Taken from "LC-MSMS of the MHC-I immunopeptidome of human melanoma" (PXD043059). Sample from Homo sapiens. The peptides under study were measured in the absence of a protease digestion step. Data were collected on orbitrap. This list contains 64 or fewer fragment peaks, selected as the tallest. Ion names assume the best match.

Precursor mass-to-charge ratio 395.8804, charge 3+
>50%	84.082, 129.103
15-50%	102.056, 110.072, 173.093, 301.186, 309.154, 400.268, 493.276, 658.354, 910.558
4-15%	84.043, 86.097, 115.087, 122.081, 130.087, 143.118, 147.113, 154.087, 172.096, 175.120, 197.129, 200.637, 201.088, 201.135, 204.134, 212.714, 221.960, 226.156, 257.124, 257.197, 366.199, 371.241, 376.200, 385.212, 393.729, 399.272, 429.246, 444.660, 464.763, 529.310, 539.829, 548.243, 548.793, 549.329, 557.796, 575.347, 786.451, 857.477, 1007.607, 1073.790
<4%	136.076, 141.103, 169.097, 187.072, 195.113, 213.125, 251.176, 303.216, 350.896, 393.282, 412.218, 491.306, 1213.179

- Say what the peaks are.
  175.120,y1 +R
303.216,y2 +K
400.268,y3 +P
200.637,y3++
529.310,y4 +E
658.354,y5 +E
786.451,y6 +K
393.729,y6++
429.246,y7++ +A
464.763,y8++ +A
493.276,y9++ +G
557.796,y10++ +E
201.088,b2 +AE
385.212,y6-NH3++
548.793,y10-H2O++
173.093,a2
84.082,imm(K-NH3)
102.056,imm(E)

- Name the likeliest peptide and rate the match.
  1. AEGAAKEEPKR: 99%

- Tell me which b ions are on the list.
  b2.

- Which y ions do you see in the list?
  y1, y2, y3, y4, y5, y6, y7, y8, y9 and y10.